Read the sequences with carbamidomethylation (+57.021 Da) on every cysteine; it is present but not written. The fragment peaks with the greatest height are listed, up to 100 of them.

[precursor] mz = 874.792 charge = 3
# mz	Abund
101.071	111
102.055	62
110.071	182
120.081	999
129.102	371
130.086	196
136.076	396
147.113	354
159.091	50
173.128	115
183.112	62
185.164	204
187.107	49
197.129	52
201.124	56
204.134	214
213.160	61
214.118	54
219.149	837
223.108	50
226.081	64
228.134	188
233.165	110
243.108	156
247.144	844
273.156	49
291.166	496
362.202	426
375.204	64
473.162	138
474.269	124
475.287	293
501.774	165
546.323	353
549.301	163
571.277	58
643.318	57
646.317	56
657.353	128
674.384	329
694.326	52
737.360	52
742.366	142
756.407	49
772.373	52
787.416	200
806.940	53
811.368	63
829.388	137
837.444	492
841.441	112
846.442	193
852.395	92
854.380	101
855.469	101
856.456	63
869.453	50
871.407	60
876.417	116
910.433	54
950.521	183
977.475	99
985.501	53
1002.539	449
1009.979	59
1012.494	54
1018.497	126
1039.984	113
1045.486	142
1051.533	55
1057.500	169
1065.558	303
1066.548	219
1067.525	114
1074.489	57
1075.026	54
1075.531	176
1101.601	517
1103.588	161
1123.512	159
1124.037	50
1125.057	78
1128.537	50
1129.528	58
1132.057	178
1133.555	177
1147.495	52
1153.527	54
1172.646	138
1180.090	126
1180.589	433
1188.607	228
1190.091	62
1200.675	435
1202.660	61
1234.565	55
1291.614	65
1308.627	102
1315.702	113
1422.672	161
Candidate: VFINISRGDVVNQDDLYQALASGK
Match probability: 0.99
Bond coverage: 19 of 23
Peak identities:
101.07  imm Q
120.08  imm F
129.10  y1-H2O
130.09  y1-NH3
136.08  imm Y
147.11  y1
173.13  int(IS-CO)
183.11  int(IS-H2O)
187.11  y2-NH3
201.12  int(IS)
204.13  y2
214.12  int(VN)
219.15  a2
228.13  int(IN)
243.11  int(NQ)
247.14  b2
273.16  y3-H2O
291.17  y3
362.20  y4
375.20  int(FIN)
473.16  int(NQDD)
474.27  b4
475.29  y5
501.77  b9 2+
546.32  y6
646.32  y12-NH3 2+
657.35  b6-NH3
674.38  b6
837.44  y8
950.52  y9
985.50  b9-NH3
1002.54  b9
1009.98  y19-NH3 2+
1018.50  y19 2+
1065.56  y10
1066.55  y20-NH3 2+
1075.03  y20 2+
1101.60  b10
1132.06  y21 2+
1180.09  y22-NH3 2+
1180.59  y11
1188.61  y22 2+
1200.68  b11
1291.61  y12-NH3
1308.63  y12
1422.67  y13

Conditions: The sample is from Homo sapiens. Experimental condition: method: Q Exactive, LC-MS/MS. Fragmentation technique: HCD.